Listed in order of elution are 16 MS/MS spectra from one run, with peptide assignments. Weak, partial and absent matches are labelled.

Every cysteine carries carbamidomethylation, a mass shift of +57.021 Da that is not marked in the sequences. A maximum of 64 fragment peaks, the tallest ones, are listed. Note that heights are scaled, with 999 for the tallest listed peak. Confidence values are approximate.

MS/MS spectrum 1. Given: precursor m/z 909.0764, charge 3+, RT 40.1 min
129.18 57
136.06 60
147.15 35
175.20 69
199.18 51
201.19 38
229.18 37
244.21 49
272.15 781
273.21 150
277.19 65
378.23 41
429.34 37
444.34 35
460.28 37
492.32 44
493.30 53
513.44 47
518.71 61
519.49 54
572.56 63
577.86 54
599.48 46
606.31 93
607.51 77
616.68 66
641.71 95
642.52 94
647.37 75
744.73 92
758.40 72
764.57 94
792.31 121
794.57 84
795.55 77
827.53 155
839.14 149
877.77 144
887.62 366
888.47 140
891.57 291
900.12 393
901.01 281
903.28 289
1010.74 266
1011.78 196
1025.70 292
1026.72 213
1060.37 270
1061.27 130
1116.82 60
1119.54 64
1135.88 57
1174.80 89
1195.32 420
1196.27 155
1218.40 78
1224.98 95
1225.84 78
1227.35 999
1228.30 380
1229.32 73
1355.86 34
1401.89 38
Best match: M(ox)ETDIVSASSTVSQ(deam)EEHVSGDTSSPK (prob. 70%) or M(ox)ETDIVSASSTVSQEEHVSGDTSSPK at M+1 (prob. 20%)
Neutral mass: 2724.207 Da
Assignments, taking the likeliest candidate: y1-H2O 129.18, y1 147.15, y2 244.21, b2 277.19, b3 378.23, b4 493.30, y11++ 572.56, b5 606.31, y14++ 744.73, b7 792.31, y15++ 794.57, precursor-H2O+++ 903.28, y20++ 1010.74, y21++ 1060.37, y23++ 1174.80, y24++ 1224.98

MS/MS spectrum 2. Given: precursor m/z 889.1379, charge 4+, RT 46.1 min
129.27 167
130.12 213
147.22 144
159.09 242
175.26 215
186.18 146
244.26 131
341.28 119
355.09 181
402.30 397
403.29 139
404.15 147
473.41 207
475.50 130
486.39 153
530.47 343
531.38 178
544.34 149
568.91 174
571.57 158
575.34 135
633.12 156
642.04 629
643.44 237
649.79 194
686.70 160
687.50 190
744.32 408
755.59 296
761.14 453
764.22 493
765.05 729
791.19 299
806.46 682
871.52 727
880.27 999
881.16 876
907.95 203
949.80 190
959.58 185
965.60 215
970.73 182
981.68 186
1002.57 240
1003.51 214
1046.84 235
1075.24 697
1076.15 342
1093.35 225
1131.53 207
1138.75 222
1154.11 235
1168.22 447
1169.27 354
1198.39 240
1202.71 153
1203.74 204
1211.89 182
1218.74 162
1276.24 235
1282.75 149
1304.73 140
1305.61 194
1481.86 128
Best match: NAADQDDWDRHHQASTN(deam)EGWSEEETLQNLR (prob. 50%) or NAADQDDWDRHHQ(deam)ASTNEGWSEEETLQNLR (prob. 10%) or NAADQ(deam)DDWDRHHQASTNEGWSEEETLQNLR (prob. 10%) or NAADQDDWDRHHQASTNEGWSEEETLQNLR at M+1 (prob. 5%) or something else (prob. 25%)
Neutral mass: 3552.522 Da
Assignments, taking the likeliest candidate: immonium W 159.09, y1 175.26, b2 186.18, b4-NH3 355.09, y3 402.30, y3 iso1 403.29, y4 530.47, y5 643.44, y19+++ or y6 744.32, y22+++ 880.27, y8 1002.57, b18++ or y18++ 1046.84, b19++ 1075.24, y9 1131.53, b20++ 1168.22, b21++ 1211.89, y10 1218.74

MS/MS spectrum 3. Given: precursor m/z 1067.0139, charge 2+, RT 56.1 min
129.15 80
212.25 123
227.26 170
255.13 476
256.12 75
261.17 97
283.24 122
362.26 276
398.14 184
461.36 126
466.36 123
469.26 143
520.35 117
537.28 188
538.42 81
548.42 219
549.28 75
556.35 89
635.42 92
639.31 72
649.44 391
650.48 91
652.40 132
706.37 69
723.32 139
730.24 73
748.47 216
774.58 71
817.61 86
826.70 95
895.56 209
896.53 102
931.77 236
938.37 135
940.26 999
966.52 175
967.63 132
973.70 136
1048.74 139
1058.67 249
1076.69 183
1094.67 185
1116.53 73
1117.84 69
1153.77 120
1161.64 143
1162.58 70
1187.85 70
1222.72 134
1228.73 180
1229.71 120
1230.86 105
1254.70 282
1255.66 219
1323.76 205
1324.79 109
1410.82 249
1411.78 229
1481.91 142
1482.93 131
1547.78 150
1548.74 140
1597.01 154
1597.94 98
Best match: (+26)-NNPNADASTQQAFVTSVTNK (prob. 85%) or something else (prob. 15%)
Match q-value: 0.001
Neutral mass: 2132.013 Da
Assignments: y1-H2O 129.15, a2 227.26, b2 255.13, y2 261.17, y3 362.26, y4 461.36, b4 466.36, b5-NH3 520.35, b5 537.28, b5 iso1 538.42, y5 548.42, y5 iso1 549.28, b6-NH3 635.42, y6 649.44, y6 iso1 650.48, b6 652.40, b7-NH3 706.37, b7 723.32, y7 748.47, y8 895.56, y8 iso1 896.53, y18++ 940.26, y9 966.52, y9 iso1 967.63, y10-H2O 1076.69, y10 1094.67, y11 1222.72, y12 1323.76, y12 iso1 1324.79, y13 1410.82, y13 iso1 1411.78, y14 1481.91, y14 iso1 1482.93

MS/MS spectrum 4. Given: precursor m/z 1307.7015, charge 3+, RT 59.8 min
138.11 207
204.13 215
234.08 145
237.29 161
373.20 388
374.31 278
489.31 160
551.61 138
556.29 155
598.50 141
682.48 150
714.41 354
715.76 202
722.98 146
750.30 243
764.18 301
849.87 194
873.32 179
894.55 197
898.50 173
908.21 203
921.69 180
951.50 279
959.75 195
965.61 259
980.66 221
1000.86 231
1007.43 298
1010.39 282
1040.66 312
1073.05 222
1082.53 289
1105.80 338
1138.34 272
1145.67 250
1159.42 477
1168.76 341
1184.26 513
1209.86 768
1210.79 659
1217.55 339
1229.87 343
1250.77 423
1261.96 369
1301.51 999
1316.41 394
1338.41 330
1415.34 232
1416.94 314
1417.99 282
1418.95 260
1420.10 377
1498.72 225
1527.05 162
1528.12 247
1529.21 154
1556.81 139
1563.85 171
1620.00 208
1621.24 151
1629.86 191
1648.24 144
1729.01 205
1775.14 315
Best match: VHTVLISTQHDETVTNDEIAADLKEHVIKPVIPEK at M+2 (prob. 65%) or something else (prob. 35%)
Neutral mass: 3920.083 Da (M+2 peak)
Assignments: b2 237.29, y3 373.20, y6 682.48, y19+++ 715.76, b7 750.30, a9 951.50, b18++ 1010.39, y19++ 1073.05, b21++ 1138.34, y10 1159.42, y22++ 1229.87, b24++ 1316.41, y12 1416.94, y12 iso1 1417.99, b27++ 1498.72

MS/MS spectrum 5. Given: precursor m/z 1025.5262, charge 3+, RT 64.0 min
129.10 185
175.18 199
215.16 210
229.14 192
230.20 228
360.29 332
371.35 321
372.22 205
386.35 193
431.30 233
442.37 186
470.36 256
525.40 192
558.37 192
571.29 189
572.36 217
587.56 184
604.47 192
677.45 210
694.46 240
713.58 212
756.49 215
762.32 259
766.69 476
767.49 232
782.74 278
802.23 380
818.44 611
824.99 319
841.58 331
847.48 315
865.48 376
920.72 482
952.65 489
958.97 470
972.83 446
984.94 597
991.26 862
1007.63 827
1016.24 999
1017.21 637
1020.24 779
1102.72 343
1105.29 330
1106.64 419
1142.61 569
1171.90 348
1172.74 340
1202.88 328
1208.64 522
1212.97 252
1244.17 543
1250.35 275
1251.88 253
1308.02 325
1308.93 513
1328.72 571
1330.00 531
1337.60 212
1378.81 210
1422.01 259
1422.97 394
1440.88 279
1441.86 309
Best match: ACGAVIVNRPDELQESDIGTGAGLFEVKK at M+1 (prob. 55%) or something else (prob. 45%)
Neutral mass: 3073.557 Da (M+1 peak)
Assignments: y1-H2O 129.10, b5++ 230.20, b4 360.29, a5 431.30, y10++ 525.40, b6 572.36, b14++ 762.32, b18++ 984.94, y11 1106.64, b24++ 1212.97, y23++ 1251.88, y24++ 1308.02, b13-NH3 1378.81, y27++ or y14 1422.01

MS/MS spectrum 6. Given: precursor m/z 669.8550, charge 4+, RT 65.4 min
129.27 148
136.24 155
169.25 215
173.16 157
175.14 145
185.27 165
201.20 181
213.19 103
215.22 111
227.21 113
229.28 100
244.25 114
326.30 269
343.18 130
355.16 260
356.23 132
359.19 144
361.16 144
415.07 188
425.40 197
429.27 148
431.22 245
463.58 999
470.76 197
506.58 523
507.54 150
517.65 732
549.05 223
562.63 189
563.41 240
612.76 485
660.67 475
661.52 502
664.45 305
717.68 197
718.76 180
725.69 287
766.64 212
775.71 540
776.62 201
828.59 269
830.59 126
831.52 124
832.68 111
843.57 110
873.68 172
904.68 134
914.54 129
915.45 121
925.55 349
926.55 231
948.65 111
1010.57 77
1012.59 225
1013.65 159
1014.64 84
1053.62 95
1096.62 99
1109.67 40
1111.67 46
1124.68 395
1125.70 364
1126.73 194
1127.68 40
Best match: APDFRPTEPLPVEVLSPPEDSKPR at M+3 (prob. 98%)
Neutral mass: 2675.391 Da (M+3 peak)
Assignments: b2 169.25, y1 175.14, y4++ 244.25, b4 431.22, y8++ 463.58, b9++ 506.58, y14+++ 517.65, b12++ 660.67, y18+++ 664.45, b13++ 725.69, y14++ 775.71, y7 828.59, b8 914.54, y8 925.55, y8 iso1 926.55, y9 1012.59, y9 iso1 1013.65, a10 1096.62, b10 1124.68, y10 1125.70, y10 iso1 1126.73

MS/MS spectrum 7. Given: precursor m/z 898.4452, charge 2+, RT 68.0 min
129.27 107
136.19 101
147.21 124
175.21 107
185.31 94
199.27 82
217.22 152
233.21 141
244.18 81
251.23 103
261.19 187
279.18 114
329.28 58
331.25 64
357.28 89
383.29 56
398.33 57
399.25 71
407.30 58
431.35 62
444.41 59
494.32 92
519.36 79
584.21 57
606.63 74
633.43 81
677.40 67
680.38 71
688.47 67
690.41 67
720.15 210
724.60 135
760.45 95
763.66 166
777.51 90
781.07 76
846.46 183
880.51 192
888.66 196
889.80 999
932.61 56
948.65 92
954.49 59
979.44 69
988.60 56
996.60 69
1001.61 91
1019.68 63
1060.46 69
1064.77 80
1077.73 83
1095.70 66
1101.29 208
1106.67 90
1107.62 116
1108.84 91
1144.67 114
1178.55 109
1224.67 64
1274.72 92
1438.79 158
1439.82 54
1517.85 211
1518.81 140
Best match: (ac)-VHGWETEDVEQIAIK (prob. 85%) or something else (prob. 15%)
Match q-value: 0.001
Neutral mass: 1794.876 Da
Assignments: y1-H2O 129.27, y1 147.21, a2 251.23, b2-H2O 261.19, b2 279.18, y3 331.25, y4 444.41, a4 494.32, b5-H2O 633.43, a6 or b12-H2O++ 724.60, precursor-H2O++ 889.80, b8-NH3 979.44, b8 996.60, b9-H2O 1077.73, b9 1095.70, b10 1224.67, y11 1274.72, y13 1517.85

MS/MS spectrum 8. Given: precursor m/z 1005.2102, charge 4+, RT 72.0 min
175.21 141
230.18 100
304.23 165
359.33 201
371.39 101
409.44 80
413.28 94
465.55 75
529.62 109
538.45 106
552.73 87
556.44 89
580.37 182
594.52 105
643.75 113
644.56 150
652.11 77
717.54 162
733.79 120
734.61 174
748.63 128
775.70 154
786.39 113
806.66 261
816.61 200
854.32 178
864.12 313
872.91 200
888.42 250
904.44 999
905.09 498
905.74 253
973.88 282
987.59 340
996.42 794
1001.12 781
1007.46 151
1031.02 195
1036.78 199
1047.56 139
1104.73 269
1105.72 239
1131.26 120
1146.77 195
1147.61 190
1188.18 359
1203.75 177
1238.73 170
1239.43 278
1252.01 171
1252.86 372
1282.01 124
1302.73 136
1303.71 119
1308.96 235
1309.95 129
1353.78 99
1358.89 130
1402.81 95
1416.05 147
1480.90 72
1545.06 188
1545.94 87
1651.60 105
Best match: LRAESTEEDRVPIDDDDDSTDQLVDEEIVHFEER at M+1 (prob. 90%) or LRAESTEEDRVPIDDDDDSTDQ(deam)LVDEEIVHFEER (prob. 5%)
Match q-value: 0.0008
Neutral mass: 4016.812 Da (M+1 peak)
Assignments, taking the likeliest candidate: y1 175.21, y2 304.23, y5++ 359.33, y7++ 465.55, y4 580.37, b10++ or y9++ 594.52, y10++ 652.11, y5 717.54, b14++ 806.66, y6 816.61, b15++ 864.12, b23+++ or y22-H2O+++ 872.91, a8 888.42, y16++ 973.88, b26+++ 987.59, y25+++ 996.42, y17++ 1031.02, b18++ 1036.78, b21++ 1188.18, y20++ 1203.75, b22++ or y21-H2O++ 1252.01, b33+++ 1282.01, y10 1302.73, y10 iso1 1303.71, b23++ or y22-H2O++ 1308.96, y24++ or b25++ 1416.05, b27++ 1545.06

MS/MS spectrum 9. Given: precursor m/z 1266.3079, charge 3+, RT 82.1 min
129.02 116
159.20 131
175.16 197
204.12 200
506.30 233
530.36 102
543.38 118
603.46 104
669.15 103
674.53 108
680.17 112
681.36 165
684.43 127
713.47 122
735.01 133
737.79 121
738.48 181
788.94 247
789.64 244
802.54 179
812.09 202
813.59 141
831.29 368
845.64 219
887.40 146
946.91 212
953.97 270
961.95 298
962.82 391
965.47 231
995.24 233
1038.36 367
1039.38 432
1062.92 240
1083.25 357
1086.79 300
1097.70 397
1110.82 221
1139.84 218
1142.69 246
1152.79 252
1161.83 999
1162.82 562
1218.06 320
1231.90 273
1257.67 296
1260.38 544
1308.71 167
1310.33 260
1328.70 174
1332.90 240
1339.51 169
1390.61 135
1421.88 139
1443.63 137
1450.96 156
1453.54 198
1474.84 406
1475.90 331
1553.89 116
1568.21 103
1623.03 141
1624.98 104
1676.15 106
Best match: RIPGLHQITSIGSTDITDTWEPTEEGLQTIETTR at M+1 (prob. 75%) or something else (prob. 25%)
Neutral mass: 3795.902 Da (M+1 peak)
Assignments: a1 129.02, immonium W 159.20, y1 175.16, y4 506.30, b6 674.53, y13++ 737.79, b15++ 788.94, b7 802.54, b16++ 845.64, b18++ 953.97, b19-H2O++ or y17-NH3++ 995.24, y19++ 1110.82, b21-H2O++ 1152.79, b21++ 1161.83, y25++ 1390.61, y13 or b27++ 1474.84

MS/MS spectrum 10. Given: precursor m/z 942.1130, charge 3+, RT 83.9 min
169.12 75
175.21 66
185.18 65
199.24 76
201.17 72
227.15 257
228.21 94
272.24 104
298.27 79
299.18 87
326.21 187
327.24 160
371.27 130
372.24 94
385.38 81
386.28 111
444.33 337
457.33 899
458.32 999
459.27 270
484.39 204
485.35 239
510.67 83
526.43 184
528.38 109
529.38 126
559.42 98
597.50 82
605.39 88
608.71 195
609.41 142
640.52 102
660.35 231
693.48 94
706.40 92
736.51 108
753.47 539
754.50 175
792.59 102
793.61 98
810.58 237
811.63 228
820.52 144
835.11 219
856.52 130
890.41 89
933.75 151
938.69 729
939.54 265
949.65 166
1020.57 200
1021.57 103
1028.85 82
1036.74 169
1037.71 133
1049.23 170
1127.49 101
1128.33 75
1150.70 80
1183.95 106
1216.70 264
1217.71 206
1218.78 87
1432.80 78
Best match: (ac)-GAQQVNLPVPEGCTDPVAENFDPTAR (prob. 75%) or something else (prob. 25%)
Neutral mass: 2823.317 Da
Assignments: y1 175.21, b3 299.18, y4 444.33, b5 526.43, y5 559.42, b6 640.52, y6 706.40, b7-NH3 736.51, b7 753.47, b7 iso1 754.50, y7 820.52, y17++ or b18++ 938.69, b9 or y8 949.65, y9 1020.57, y9 iso1 1021.57, y19++ 1036.74, y11 1216.70, y11 iso1 1217.71, y13 1432.80

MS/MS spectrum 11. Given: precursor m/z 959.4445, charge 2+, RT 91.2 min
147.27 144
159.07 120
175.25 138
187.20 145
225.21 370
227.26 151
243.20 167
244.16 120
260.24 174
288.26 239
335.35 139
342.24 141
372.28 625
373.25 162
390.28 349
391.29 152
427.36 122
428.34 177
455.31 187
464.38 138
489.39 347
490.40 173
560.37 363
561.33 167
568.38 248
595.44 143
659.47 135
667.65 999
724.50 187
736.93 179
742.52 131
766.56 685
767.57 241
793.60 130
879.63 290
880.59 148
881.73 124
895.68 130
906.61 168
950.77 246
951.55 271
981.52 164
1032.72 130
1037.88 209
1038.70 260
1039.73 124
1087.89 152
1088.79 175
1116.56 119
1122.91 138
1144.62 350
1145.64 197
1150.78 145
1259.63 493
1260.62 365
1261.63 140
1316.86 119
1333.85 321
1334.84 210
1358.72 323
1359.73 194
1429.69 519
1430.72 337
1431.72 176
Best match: (ac)-LSFVAVDYEQEMETSK (prob. 85%) or something else (prob. 15%)
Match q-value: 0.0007
Neutral mass: 1916.874 Da
Assignments: y1 147.27, b2-H2O 225.21, b2 243.20, y3 335.35, b3-H2O 372.28, b3-H2O iso1 373.25, b3 390.28, y4 464.38, b4 489.39, b5 560.37, b5 iso1 561.33, y5 595.44, b6 659.47, y6 724.50, precursor-H2O++ 950.77, y8 981.52, y9 1144.62, y9 iso1 1145.64, y10 1259.63, y10 iso1 1260.62, y11 1358.72, y11 iso1 1359.73, y12 1429.69, y12 iso1 1430.72

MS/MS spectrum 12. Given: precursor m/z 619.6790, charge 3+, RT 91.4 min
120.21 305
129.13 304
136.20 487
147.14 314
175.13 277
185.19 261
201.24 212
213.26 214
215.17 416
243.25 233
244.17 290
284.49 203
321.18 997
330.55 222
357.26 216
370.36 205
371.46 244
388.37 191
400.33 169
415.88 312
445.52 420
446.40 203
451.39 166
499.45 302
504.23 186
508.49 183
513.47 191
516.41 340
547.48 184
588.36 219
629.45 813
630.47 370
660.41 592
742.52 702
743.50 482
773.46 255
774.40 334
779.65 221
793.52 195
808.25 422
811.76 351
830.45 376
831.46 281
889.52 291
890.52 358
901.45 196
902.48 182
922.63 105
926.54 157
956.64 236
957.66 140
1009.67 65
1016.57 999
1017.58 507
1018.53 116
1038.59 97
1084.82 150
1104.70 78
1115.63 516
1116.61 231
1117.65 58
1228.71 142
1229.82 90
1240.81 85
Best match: (ac)-RAEGGFLGADVILQQLK (prob. 45%) or something else (prob. 55%)
Neutral mass: 1856.015 Da
Assignments: immonium F 120.21, y1-H2O 129.13, y1 147.14, y2-NH3 243.25, y3-H2O 370.36, y3 388.37, b8++ 415.88, b9++ 451.39, y4 516.41, y5 629.45, y5 iso1 630.47, b6 660.41, y6 742.52, b7 773.46, b8 830.45, b9 901.45, y8 956.64, y8 iso1 957.66, y9-H2O 1009.67, b10 1016.57, b10 iso1 1017.58, y10 1084.82, b11 1115.63, b11 iso1 1116.61, b12 1228.71, b12 iso1 1229.82

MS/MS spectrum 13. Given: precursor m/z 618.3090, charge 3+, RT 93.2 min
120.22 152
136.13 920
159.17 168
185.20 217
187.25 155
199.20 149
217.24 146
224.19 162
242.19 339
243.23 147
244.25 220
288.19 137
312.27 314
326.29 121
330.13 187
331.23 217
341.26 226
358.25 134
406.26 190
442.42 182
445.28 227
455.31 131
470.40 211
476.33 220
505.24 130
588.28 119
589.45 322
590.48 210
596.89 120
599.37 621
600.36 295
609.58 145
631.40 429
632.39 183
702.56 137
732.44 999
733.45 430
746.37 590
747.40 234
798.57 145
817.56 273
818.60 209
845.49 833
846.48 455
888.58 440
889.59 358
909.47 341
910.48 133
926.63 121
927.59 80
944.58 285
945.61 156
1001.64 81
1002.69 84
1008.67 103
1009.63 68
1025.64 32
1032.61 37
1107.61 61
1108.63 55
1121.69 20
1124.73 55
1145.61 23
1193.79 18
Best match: (ac)-AQVEEFYVITWNSPK (prob. 90%)
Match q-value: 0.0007
Neutral mass: 1851.905 Da
Assignments: immonium F 120.22, immonium Y 136.13, immonium W 159.17, b2-H2O 224.19, b2 242.19, y2 244.25, y3 331.23, b3 341.26, y4 445.28, b7++ 455.31, b4 470.40, b5 599.37, b5 iso1 600.36, y5 631.40, y5 iso1 632.39, y6 732.44, y6 iso1 733.45, b6 746.37, b6 iso1 747.40, y7 845.49, y7 iso1 846.48, b7 909.47, b7 iso1 910.48, y8 944.58, y8 iso1 945.61, b8 1008.67, b8 iso1 1009.63, y9 1107.61, b9 1121.69

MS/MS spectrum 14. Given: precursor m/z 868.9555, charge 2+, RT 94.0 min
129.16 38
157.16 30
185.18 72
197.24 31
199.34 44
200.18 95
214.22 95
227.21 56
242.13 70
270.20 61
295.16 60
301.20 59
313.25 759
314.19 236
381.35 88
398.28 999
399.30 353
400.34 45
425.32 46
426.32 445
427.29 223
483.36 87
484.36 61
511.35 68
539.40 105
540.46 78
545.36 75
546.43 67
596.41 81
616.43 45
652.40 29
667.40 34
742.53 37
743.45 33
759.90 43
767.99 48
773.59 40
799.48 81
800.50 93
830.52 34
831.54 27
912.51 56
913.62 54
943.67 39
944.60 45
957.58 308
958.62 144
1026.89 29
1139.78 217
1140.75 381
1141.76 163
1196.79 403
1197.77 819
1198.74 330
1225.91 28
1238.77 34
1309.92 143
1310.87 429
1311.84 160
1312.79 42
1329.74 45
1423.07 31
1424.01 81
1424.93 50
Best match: no confident match
Neutral mass: 1735.896 Da

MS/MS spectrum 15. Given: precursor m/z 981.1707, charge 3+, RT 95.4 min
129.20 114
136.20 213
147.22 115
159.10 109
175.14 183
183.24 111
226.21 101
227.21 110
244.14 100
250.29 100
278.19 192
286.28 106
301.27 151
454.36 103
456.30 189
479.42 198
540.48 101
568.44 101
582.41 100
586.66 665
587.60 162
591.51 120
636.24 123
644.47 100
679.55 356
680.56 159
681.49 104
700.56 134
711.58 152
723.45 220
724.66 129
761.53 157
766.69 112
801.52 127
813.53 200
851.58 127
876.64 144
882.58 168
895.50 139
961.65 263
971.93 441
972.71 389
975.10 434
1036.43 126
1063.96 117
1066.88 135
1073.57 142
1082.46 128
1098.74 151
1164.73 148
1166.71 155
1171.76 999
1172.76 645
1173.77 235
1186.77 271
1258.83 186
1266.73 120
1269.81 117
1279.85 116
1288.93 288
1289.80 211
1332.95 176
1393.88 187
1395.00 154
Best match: KDIVDIEYSELDYSVPLCSAQAALLK at M+1 (prob. 90%)
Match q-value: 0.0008
Neutral mass: 2940.490 Da (M+1 peak)
Assignments: y1-H2O 129.20, immonium Y 136.20, y1 147.22, b2-H2O 226.21, b2-NH3 227.21, b2 244.14, b5++ 286.28, b4 456.30, y11++ 586.66, y12++ 636.24, y13++ 679.55, y8 801.52, b7 813.53, b15-H2O++ 876.64, y9 961.65, precursor-H2O+++ 975.10, y11 1171.76, y11 iso1 1172.76

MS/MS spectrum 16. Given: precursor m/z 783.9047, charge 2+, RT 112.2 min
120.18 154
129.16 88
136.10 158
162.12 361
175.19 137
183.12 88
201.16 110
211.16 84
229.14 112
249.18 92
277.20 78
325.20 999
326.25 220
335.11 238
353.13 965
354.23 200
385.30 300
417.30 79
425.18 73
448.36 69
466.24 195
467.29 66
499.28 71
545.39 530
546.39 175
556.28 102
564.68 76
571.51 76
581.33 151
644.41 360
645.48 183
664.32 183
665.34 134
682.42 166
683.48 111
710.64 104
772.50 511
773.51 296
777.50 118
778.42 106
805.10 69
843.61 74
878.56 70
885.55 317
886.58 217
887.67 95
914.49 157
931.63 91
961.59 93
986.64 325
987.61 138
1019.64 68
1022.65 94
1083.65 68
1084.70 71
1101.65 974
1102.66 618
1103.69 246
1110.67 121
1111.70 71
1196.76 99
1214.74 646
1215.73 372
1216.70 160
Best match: (ac)-FYIDTLQVCPLR (prob. 70%) or something else (prob. 30%)
Neutral mass: 1565.795 Da
Assignments: immonium F 120.18, immonium Y 136.10, a1 162.12, y1 175.19, a2 325.20, b2-H2O 335.11, b2 353.13, b2 iso1 354.23, y3 385.30, b3-H2O 448.36, b3 466.24, b3 iso1 467.29, y4 545.39, y4 iso1 546.39, b4 581.33, y5 644.41, y5 iso1 645.48, b5-H2O 664.32, b5 682.42, y6 772.50, y6 iso1 773.51, b6-H2O 777.50, y7 885.55, y7 iso1 886.58, y8 986.64, y8 iso1 987.61, b8 1022.65, y9-H2O 1083.65, y9-NH3 1084.70, y9 1101.65, y9 iso1 1102.66, y10-H2O 1196.76, y10 1214.74, y10 iso1 1215.73

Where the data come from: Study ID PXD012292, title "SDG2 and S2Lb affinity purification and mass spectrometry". The sample under study is from Arabidopsis thaliana. Conditions of this sample: material: seedlings; time: 10 days old. Protein cleavage by trypsin. The instrument in this experiment was Orbitrap Fusion. Fragment masses are of low resolution, good to about 0.5 m/z.